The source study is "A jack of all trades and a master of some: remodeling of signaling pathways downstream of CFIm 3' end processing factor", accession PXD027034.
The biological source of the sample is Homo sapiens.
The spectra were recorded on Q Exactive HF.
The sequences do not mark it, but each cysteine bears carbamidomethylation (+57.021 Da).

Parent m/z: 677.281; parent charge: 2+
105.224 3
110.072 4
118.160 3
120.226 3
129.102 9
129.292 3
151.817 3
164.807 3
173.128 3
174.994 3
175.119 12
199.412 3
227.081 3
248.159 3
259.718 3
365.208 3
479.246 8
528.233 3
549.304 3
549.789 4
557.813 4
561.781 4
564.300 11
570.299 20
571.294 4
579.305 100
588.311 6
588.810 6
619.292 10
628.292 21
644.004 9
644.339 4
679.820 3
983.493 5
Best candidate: no confident match
Precursor neutral mass: 1352.547 Da